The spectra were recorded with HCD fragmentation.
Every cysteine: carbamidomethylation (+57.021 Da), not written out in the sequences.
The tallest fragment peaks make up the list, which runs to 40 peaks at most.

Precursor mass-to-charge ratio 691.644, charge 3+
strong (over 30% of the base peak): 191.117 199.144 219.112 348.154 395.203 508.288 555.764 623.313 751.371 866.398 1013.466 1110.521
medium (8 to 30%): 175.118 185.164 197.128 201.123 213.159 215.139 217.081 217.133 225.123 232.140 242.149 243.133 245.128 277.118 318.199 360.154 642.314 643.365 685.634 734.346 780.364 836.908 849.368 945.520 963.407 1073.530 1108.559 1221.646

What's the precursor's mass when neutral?
M = (m/z − 1.00728) × 3 = 2071.910 Da.

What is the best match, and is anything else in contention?
AFELDTDGNPFDQDIYGR
Confidence: 99%

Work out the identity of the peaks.
175.118 y1, 232.140 y2, 395.203 y3, 508.288 y4, 623.313 y5, 751.371 y6, 866.398 y7, 1013.466 y8, 1110.521 y9, 555.764 y9²⁺, 219.112 b2, 348.154 b3, 849.368 b8, 963.407 b9, 734.346 y6-NH3, 191.117 a2, 685.634 prec-H2O³⁺, 215.139 internal EL-CO, 217.081 internal DT, 217.133 internal PF-CO, 225.123 internal EL-H2O, 243.133 internal EL, 245.128 internal PF, 277.118 internal FE, 360.154 internal PFD

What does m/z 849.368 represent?
At m/z 849.368: b8, corresponding to the first 8 residues (AFELDTDG), charge 1+.